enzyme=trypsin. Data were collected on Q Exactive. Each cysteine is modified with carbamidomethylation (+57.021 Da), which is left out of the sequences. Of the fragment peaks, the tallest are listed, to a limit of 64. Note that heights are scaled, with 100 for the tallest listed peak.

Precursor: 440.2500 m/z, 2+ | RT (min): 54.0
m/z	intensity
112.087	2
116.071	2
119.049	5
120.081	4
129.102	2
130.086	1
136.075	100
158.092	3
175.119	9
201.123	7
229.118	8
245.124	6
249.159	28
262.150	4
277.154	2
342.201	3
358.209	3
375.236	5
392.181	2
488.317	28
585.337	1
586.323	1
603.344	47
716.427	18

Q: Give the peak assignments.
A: 112.087 Imm-R-NH3 | 136.075 Imm-Y | 158.092 y_1-NH3 | 175.119 y_1 | 201.123 int LS | 229.118 int LD | 245.124 y_2-NH3 | 249.159 a_2 | 262.150 y_2 | 277.154 b_2 | 342.201 int LDL | 358.209 y_3-NH3 | 375.236 y_3 | 392.181 b_3 | 488.317 y_4 | 585.337 y_5-H2O | 586.323 y_5-NH3 | 603.344 y_5 | 716.427 y_6

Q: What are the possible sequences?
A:
  YLDLLSR	fairly high, 95%

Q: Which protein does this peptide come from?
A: Fructose-1,6-bisphosphatase class 3 (HMPREF9195_00893, A0AA87NTV5, Treponema medium), residues 15 to 21; number of other genes with the same peptide: 1.

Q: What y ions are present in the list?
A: y1, y2, y3, y4, y5 and y6.

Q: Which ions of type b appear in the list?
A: b2 and b3.

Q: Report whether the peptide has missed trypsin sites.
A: No missed cleavages.